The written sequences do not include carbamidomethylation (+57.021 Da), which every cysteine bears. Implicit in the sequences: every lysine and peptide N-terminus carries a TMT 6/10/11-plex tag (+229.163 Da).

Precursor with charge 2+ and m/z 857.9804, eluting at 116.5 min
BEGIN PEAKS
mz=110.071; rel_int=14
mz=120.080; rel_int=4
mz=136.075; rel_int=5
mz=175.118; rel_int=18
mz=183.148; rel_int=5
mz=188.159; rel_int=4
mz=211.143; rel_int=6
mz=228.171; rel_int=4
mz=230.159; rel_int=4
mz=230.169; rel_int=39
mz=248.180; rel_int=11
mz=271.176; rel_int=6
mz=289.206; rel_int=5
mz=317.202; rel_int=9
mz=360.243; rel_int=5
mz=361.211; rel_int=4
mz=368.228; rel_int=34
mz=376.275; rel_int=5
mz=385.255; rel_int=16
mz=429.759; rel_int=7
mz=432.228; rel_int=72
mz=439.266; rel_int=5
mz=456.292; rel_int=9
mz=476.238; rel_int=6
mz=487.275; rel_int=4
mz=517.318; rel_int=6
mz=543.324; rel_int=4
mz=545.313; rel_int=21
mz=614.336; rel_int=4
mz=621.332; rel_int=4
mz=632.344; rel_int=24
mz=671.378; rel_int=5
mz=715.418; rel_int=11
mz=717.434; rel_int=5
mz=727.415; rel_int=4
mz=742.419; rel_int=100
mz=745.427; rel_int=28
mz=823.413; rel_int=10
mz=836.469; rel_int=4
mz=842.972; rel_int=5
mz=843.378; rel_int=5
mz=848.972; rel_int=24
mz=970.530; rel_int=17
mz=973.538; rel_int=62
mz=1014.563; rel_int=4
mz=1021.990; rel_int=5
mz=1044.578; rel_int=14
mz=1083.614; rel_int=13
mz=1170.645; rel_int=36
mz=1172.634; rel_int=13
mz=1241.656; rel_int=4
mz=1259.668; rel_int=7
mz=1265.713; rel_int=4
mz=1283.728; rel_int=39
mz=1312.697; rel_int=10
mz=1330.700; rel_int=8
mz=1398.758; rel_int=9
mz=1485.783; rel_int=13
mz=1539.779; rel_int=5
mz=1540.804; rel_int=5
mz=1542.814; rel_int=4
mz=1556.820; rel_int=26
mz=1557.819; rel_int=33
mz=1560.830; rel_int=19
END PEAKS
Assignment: SDISLLDAQSAPLR - 99%
Modified residues: only the fixed ones; Calculated mass: 1713.9464 Da; Mass error: -0.1 ppm; Bonds covered: 11 of 13; Species: Bos taurus; Observed mass: 1713.946 Da; Residues the ladder does not order: L6-D7, P12-L13
Identified fragments:
175.118 → y1
385.255 → y3
456.292 → y4
543.324 → y5
671.378 → y6
742.419 → y7
970.530 → y9
1083.614 → y10
1170.645 → y11
1283.728 → y12
1398.758 → y13
317.202 → b1
432.228 → b2
545.313 → b3
632.344 → b4
745.427 → b5
973.538 → b7
1044.578 → b8
1172.634 → b9
1259.668 → b10
1330.700 → b11
271.176 → y2-NH3
368.228 → y3-NH3
439.266 → y4-NH3
1265.713 → y12-H2O
614.336 → b4-H2O
727.415 → b5-H2O
1241.656 → b10-H2O
1312.697 → b11-H2O
289.206 → a1
517.318 → a3
717.434 → a5
848.972 → parent-H2O++
183.148 → internal-PL-CO
211.143 → internal-PL
230.169 → intact tag

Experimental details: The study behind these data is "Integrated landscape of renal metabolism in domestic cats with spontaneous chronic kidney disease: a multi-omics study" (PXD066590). Sampled organism(s): Felis catus. Digestion was done with trypsin. Analysis was carried out on Orbitrap Fusion Lumos.